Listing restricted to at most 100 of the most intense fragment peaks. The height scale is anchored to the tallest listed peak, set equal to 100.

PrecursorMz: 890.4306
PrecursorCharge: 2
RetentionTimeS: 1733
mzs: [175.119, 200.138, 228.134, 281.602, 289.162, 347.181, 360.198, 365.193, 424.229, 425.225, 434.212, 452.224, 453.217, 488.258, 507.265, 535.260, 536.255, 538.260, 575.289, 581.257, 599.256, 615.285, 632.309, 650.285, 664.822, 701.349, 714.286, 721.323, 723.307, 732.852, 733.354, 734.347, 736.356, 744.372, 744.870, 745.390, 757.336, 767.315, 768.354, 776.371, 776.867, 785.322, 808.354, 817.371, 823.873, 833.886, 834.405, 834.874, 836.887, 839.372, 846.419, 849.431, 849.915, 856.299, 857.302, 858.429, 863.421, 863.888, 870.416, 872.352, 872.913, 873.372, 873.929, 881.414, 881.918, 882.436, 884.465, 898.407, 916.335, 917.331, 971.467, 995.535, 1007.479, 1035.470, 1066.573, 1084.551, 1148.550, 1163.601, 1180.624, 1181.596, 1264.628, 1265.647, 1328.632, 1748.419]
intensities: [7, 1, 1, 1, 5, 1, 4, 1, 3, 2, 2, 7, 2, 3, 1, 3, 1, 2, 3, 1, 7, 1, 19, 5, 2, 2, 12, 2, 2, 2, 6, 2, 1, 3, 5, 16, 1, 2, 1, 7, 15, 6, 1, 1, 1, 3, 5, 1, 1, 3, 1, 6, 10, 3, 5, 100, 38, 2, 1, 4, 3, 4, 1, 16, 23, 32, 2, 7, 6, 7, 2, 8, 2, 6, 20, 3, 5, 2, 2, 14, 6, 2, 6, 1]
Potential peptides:
  LNSHM[+15.9949]N[+0.9840]ALHLGSQANR	0.99
Modified residues: oxidation on M5 and deamidation on N6; Theoretical neutral mass: 1778.8482 Da; From protein: Glucose-6-phosphate 1-dehydrogenase (G6PD, P11413); Species: Homo sapiens; Neutral mass: 1778.847 Da; Order not fixed by the main ion series: none
Fragment ions:
m/z 175.12: y(1)
m/z 200.14: a(2)
m/z 228.13: b(2)
m/z 289.16: y(2)
m/z 360.20: y(3)
m/z 424.23: a(4)
m/z 434.21: b(4)-H2O
m/z 452.22: b(4)
m/z 488.26: y(4)
m/z 535.26: b(5)-CH4SO
m/z 575.29: y(5)
m/z 599.26: b(5)
m/z 615.29: y(6)-NH3
m/z 632.31: y(6)
m/z 650.29: b(6)-CH4SO
m/z 664.82: y(12)++
m/z 701.35: y(13)-CH4SO++
m/z 714.29: b(6)
m/z 721.32: b(7)-CH4SO
m/z 733.35: y(13)++
m/z 744.87: y(14)-CH4SO++
m/z 745.39: y(7)
m/z 767.32: b(7)-H2O
m/z 768.35: y(14)-NH3++
m/z 776.87: y(14)++
m/z 785.32: b(7)
m/z 833.89: y(15)++
m/z 834.41: b(8)-CH4SO
m/z 858.43: precursor-CH4SO++
m/z 870.42: a(8)
m/z 881.92: precursor-NH3++
m/z 898.41: b(8)
m/z 971.47: b(9)-CH4SO
m/z 995.54: y(9)
m/z 1035.47: b(9)
m/z 1066.57: y(10)
m/z 1084.55: b(10)-CH4SO
m/z 1148.55: b(10)
m/z 1163.60: y(11)-H2O
m/z 1181.60: y(11)
m/z 1328.63: y(12)

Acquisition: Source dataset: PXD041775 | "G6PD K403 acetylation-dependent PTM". Organism: Homo sapiens. The sample: strain: HEK293T; material: immunoprecipitated Flag-tagged G6PD (gel band); extract: anti-Flag immunoprecipitation, in-gel tryptic digest. The peptides result from digestion with trypsin. Setup: Q Exactive, HCD.